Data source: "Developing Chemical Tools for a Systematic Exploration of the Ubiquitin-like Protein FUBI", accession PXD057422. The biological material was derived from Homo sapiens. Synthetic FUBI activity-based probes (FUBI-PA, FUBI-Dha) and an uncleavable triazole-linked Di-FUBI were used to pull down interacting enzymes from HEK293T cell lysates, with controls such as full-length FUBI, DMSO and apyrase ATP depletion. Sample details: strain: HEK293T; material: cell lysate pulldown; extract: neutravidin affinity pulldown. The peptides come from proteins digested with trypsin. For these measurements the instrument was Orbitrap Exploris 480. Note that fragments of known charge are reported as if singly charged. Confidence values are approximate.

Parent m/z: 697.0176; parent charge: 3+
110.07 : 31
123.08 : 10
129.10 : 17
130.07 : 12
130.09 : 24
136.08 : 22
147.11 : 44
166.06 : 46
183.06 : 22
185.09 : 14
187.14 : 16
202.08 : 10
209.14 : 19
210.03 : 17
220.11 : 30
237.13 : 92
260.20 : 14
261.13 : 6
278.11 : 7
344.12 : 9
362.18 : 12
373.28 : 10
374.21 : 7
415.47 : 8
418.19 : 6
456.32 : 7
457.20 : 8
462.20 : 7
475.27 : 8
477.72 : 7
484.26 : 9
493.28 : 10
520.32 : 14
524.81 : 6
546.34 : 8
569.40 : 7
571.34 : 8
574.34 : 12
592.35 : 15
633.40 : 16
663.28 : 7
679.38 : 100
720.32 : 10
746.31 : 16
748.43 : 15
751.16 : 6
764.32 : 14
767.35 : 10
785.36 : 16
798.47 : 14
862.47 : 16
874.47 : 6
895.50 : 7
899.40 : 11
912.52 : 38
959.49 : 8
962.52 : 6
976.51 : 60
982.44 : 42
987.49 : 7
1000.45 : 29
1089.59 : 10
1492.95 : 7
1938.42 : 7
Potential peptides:
1. VHPSYNSNTLNNDIM[Oxidation]LIK	99%
Mods: oxidation on M15
Elemental formula: C90H145N25O30S
Monoisotopic mass: 2088.0310 Da
Explained intensity: 60%
Cleavages seen: 12 of 17
Protein: Serine protease 1 (PRSS1, P00760)
Protein's organism: Bos taurus
Termini: one end was not made by the enzyme
Residues whose order the peaks leave open: V1-H2, P3-S7
Marked peaks: 147.11 [y1], 260.20 [y2], 373.28 [y3], 187.14 [y3++], 520.32 [y4], 633.40 [y5], 748.43 [y6], 862.47 [y7], 976.51 [y8], 237.13 [b2], 785.36 [b7], 899.40 [b8], 1000.45 [b9], 129.10 [y1-H2O], 130.09 [y1-NH3], 456.32 [y4-CH4SO], 569.40 [y5-CH4SO], 798.47 [y7-CH4SO], 912.52 [y8-CH4SO], 959.49 [y8-NH3], 767.35 [b7-H2O], 982.44 [b9-H2O], 720.32 [b13-NH3++], 209.14 [a2], 185.09 [int(PS)], 202.08 [int(NS)], 261.13 [int(IM[Oxidation])], 278.11 [int(YN)], 344.12 [int(NND)], 374.21 [int(IM[Oxidation]L)], 457.20 [int(LNND)], 462.20 [int(PSYN)], 110.07 [imm. H], 136.08 [imm. Y]